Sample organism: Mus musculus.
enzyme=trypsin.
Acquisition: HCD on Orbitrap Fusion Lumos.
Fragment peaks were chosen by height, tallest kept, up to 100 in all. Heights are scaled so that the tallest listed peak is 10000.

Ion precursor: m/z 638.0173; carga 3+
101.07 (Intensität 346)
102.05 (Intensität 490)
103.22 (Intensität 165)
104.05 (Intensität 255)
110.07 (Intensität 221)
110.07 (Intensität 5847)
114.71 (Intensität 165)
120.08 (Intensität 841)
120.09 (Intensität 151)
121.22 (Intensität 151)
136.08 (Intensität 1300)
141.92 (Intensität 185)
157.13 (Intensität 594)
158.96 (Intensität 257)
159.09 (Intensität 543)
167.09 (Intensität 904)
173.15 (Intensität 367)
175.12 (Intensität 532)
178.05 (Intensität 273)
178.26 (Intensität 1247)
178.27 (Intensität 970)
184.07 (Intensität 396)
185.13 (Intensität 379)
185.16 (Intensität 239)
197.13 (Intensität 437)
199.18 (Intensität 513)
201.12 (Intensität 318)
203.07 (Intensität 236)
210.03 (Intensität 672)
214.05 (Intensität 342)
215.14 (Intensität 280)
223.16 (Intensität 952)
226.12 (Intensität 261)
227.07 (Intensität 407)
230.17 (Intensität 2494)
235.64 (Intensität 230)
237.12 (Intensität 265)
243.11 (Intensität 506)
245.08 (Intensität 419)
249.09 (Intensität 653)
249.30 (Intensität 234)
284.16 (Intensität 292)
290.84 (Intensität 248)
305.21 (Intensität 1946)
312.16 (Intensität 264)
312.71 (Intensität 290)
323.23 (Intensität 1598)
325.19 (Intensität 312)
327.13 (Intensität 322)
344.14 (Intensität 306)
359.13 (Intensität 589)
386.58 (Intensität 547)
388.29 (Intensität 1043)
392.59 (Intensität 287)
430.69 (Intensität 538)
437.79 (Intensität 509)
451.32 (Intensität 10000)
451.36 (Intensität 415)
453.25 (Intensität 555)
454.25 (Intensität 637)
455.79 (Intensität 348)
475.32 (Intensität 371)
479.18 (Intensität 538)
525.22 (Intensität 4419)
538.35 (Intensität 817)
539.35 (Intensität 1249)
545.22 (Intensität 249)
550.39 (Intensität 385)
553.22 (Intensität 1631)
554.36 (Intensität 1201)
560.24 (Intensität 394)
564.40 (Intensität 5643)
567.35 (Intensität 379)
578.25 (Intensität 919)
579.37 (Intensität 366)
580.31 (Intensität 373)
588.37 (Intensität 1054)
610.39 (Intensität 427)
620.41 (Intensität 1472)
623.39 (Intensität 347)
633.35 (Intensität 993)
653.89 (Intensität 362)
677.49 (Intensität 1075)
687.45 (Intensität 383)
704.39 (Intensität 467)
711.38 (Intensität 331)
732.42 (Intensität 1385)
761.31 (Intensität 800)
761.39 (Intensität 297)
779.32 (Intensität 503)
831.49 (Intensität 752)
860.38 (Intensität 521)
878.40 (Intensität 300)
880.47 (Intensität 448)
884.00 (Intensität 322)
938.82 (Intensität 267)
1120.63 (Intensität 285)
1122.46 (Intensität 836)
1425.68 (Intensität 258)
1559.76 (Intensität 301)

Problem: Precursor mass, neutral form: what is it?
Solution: 1911.030 Da, found by subtracting 1.00728 from the m/z and multiplying the difference by 3.

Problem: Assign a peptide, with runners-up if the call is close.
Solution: TM(+15.99)TEVGGSVEDLILK(+304.21), 99%

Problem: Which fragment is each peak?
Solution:
mz,ion
451.32,y(1)
564.40,y(2)
305.21,intact tag
677.49,y(3)
578.25,b(5)
1122.46,b(11)
761.31,b(8)-18
249.09,b(2)
479.18,b(4)
860.38,b(9)-18
779.32,b(8)
102.05,immonium E
560.24,b(5)-18
344.14,internal VED
878.40,b(9)
104.05,immonium M

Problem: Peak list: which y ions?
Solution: y1, y2 and y3.